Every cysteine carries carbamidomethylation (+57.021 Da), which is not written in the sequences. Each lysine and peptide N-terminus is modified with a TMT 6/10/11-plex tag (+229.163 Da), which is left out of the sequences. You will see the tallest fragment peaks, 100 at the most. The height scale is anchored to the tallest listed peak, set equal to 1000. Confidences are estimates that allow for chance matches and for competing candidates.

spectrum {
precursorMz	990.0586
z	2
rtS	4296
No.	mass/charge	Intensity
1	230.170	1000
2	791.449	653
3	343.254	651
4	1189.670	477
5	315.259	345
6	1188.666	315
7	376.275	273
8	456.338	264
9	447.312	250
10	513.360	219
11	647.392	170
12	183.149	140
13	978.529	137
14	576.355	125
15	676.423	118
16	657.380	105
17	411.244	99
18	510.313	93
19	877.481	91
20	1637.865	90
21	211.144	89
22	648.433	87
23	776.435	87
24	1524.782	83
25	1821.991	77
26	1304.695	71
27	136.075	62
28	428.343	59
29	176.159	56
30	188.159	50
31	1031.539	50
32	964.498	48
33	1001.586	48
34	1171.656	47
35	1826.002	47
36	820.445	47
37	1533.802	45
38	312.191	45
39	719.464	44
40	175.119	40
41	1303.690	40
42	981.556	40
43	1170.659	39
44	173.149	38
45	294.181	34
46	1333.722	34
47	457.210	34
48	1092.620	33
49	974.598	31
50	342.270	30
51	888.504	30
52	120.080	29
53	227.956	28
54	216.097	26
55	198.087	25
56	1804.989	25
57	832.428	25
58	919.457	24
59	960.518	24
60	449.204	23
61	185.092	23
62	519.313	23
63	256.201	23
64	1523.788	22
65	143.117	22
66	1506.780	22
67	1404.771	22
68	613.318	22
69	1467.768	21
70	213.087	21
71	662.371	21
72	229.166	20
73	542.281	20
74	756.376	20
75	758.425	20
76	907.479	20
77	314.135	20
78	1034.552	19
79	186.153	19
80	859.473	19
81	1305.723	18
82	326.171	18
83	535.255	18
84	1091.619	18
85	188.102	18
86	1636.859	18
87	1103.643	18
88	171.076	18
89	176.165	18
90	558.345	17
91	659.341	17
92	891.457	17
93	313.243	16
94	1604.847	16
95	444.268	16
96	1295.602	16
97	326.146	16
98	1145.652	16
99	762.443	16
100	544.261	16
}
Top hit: IIGYDPITTEAEAK [0.99]
Mods: only the fixed ones
Formula: C84[13C]8H149N17[15N]2O28
Theoretical neutral mass: 1978.1029 Da
Matched intensity: 69%
Cleavages seen: 13 of 13
Protein match: GH03305p (Phgdh, Q9VKI8)
Position in protein: 171-184
Taxon: Drosophila melanogaster
Precursor neutral mass: 1978.103 Da
Assigned peaks: {"Imm-Y": 136.08, "internal-PI-CO": 183.15, "internal-DP-CO": 185.09, "internal-PI": 211.14, "internal-DP": 213.09, "intact tag": 230.17, "internal-PIT-H2O": 294.18, "internal-PIT": 312.19, "a1": 315.26, "internal-DPI": 326.17, "b1": 343.25, "y1": 376.28, "a2": 428.34, "y2": 447.31, "internal-IGYD": 449.20, "b2": 456.34, "b3": 513.36, "internal-PITTE": 542.28, "y3-H2O": 558.35, "y3": 576.36, "internal-PITTEA": 613.32, "y4": 647.39, "b4": 676.42, "y5-H2O": 758.43, "y5": 776.44, "b5": 791.45, "y6-H2O": 859.47, "y6": 877.48, "b6": 888.50, "y7-H2O": 960.52, "y7": 978.53, "b7": 1001.59, "y8": 1091.62, "y9-H2O": 1170.66, "y9-H2O iso1": 1171.66, "y9": 1188.67, "y10": 1303.69, "y12": 1523.79, "y13": 1636.86}

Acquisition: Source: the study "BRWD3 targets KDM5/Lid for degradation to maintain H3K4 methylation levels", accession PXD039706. Species sampled: Drosophila melanogaster. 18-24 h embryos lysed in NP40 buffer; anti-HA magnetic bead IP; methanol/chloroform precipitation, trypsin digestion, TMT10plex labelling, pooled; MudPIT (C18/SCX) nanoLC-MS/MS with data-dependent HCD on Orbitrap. Sample conditions: material: embryos; time: 18-24 h after egg laying; extract: anti-HA immunoprecipitation; mixed conditions: BRWD3-HA IP and Oregon-R control IP, 3 replicates each. Enzyme used for proteolysis: trypsin. The fragmentation method was HCD, and the measurements were made on Orbitrap Fusion.